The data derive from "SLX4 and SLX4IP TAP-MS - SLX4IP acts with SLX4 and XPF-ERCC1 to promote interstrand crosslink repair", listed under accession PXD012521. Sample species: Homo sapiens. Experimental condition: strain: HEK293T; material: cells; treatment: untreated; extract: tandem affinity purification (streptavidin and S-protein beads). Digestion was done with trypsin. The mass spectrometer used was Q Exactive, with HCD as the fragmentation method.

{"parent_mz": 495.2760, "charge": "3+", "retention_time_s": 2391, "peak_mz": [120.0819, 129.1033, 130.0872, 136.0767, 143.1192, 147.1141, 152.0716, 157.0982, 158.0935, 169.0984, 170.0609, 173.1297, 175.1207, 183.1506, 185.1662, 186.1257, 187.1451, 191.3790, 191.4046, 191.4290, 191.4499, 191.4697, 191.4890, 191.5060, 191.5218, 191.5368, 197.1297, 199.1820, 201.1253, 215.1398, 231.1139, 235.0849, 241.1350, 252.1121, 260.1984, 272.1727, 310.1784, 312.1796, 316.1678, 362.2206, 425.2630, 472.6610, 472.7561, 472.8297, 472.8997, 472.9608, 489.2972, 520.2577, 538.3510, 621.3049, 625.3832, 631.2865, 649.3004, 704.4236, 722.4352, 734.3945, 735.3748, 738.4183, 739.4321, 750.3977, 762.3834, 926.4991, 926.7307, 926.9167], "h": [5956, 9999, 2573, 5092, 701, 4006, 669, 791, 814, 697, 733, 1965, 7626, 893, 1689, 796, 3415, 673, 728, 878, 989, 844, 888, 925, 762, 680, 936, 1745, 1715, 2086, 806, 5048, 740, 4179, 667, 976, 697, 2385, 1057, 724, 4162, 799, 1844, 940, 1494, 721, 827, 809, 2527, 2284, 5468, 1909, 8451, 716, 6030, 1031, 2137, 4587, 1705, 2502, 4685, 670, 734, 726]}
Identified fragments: 175.1207 (y1 +R); 312.1796 (y2 +H); 425.2630 (y3 +I); 538.3510 (y4 +L); 625.3832 (y5 +S); 722.4352 (y6 +P); 520.2577 (b4); 649.3004 (b5 +E); 762.3834 (b6 +L); 158.0935 (y1-17); 704.4236 (y6-18); 631.2865 (b5-18); 621.3049 (a5); 734.3945 (a6); 173.1297 (SL-28 internal); 201.1253 (SL internal); 120.0819 (imm(F))
First choice: EFRSELPSLIHR [99%]
Formula: C66H106N20O19; Monoisotopic mass: 1482.7943 Da; Mass error: +8.0 ppm; Cleavages seen: 8 of 11; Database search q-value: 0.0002; Protein: DNA repair endonuclease XPF (ERCC4, Q92889); Position in protein: 690-701; Observed mass: 1482.806 Da; Order taken from the database: E1-S4